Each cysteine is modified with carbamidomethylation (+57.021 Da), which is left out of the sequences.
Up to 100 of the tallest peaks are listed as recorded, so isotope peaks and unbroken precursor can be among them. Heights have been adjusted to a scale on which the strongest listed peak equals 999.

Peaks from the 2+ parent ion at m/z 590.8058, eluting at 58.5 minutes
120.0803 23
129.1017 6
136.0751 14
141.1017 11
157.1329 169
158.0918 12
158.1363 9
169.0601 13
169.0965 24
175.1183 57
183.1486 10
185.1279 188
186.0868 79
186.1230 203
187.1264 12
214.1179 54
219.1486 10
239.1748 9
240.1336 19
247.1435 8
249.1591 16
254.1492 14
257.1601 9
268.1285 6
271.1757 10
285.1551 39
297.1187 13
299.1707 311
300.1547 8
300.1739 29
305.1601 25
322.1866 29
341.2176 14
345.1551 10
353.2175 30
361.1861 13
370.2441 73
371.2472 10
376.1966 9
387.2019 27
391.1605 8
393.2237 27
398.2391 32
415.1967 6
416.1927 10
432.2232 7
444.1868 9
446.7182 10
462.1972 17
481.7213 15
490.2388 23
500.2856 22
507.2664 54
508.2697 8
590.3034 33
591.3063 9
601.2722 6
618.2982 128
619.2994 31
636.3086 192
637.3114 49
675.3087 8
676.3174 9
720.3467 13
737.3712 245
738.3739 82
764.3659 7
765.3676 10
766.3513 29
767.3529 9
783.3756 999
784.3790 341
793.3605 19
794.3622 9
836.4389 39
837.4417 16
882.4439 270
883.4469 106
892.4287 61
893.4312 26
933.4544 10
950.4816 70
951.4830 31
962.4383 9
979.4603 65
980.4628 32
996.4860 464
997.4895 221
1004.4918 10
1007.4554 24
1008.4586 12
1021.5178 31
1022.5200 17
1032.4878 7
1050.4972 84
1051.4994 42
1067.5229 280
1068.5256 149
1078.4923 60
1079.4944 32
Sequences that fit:
1. IANVFT[Formyl]NAFR: 90%
Modifications: formylation on T6
Formula: C54H81N15O15
Theoretical neutral mass: 1179.6037 Da
Error: -5.6 ppm
Intensity explained: 81%
Bond coverage: 9 of 9
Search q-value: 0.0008
Observed mass: 1179.597 Da
Marked peaks: 783.3756: y6, 996.4860: y8, 784.3790: y6 13C, 299.1707: b3, 1067.5229: y9, 882.4439: y7, 997.4895: y8 13C, 186.1230: NV-CO internal, 636.3086: y5, 185.1279: b2, 157.1329: a2, 1068.5256: y9 13C, 618.2982: y5-H2O, 883.4469: y7 13C, 1050.4972: y9-NH3, 186.0868: AN internal, 370.2441: a4, 979.4603: y8-NH3, 175.1183: y1, 214.1179: NV internal, 507.2664: y4, 637.3114: y5 13C, 1051.4994: y9-NH3 13C, 285.1551: ANV internal, 398.2391: b4, 980.4628: y8-NH3 13C, 619.2994: y5-H2O 13C, 322.1866: y2, 766.3513: y6-NH3, 300.1739: b3 13C, 393.2237: y3, 305.1601: y2-NH3, 120.0803: immonium F, 490.2388: y4-NH3, 462.1972: FT[Formyl]NA internal, 361.1861: NVF internal, 187.1264: NV-CO internal 13C, 158.0918: y1-NH3, 765.3676: y6-H2O, 371.2472: a4 13C, 219.1486: VF-CO internal, 271.1757: a3, 376.1966: y3-NH3, 158.1363: a2 13C, 767.3529: y6-NH3 13C, 391.1605: FT[Formyl]N internal, 247.1435: VF internal, 508.2697: y4 13C, 432.2232: ANVF internal

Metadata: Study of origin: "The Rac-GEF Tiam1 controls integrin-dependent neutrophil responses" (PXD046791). This sample is of Mus musculus origin. The sample: material: neutrophils; treatment: fMLP; bait GST-Rac1-G15A; extract: GST-Rac1-G15A pull-down, high-pH reversed-phase fractions. enzyme=trypsin. Acquisition: HCD on Orbitrap Fusion Lumos.